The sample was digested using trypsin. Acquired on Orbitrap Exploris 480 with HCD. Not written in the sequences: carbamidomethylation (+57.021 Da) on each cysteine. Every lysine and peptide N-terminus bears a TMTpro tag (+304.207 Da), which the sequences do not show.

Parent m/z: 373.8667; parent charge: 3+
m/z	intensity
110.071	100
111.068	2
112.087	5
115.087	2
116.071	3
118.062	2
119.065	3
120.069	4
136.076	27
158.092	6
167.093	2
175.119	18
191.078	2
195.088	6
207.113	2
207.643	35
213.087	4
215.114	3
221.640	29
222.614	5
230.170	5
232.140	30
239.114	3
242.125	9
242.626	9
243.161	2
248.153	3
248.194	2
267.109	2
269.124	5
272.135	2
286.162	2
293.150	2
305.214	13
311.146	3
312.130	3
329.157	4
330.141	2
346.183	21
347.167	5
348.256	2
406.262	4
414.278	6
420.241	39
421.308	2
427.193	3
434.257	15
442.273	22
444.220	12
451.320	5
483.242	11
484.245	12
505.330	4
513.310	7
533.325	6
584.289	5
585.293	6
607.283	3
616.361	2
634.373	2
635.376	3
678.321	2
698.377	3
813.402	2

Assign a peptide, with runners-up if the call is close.
HAYPDGR (99%)

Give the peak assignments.
  110.071 imm H
  112.087 imm R-NH3
  136.076 imm Y
  158.092 y1-NH3
  175.119 y1
  213.087 internal PD
  215.114 y2-NH3
  221.640 b1++
  222.614 y4++
  232.140 y2
  248.153 b2-H2O++
  305.214 cleaved tag
  329.157 y3-H2O
  330.141 y3-NH3
  347.167 y3
  414.278 a1
  427.193 y4-NH3
  442.273 b1
  444.220 y4
  513.310 b2
  607.283 y5
  678.321 y6
Probably mixed in: DITHGNR/3 at m/z 372.87, with y3 346.183, y4 483.242, b2 533.325, y5 584.289, b3 634.373